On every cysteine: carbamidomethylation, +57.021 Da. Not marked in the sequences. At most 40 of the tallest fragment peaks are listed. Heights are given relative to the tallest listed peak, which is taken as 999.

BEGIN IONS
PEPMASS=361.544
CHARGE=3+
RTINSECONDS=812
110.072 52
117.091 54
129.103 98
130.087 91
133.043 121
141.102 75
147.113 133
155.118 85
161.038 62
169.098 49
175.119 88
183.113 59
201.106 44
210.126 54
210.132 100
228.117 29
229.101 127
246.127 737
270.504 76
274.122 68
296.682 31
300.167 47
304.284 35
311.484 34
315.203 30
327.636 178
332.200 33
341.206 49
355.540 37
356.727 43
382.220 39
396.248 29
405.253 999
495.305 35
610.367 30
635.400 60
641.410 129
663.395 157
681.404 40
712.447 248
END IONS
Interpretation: CLPAGRLPAK (0.99)
Chemical formula: C47H83N15O12S | Theoretical neutral mass: 1081.6066 Da | Intensity explained: 67% | Backbone bonds with an ion: 5 of 9 | Source protein: Transcription factor E2F2 (E2F2, Q14209) | Protein positions: 77-86 | Organism: Homo sapiens | Order not shown by the fragments: C1-L2, G5-L7, P8-A9
Marked peaks:
  405.253 y(8)²⁺
  246.127 a(2)
  712.447 y(7)
  147.113 y(1)
  641.410 y(6)
  133.043 a(1)
  129.103 y(1)-H2O
  130.087 y(1)-NH3
  270.504 y(8)³⁺
  141.102 internal-PA-CO
  274.122 b(2)
  169.098 internal-PA
  356.727 y(7)²⁺
  382.220 internal-PAGR
  355.540 precursor-H2O³⁺
  495.305 internal-PAGRL
  315.203 y(3)

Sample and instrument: This sample is of Homo sapiens origin. Recorded for this sample: strain: U2OS; material: cells; method: Q Exactive HF; fraction: F6. Cleavage enzyme: trypsin. Fragmentation used: HCD.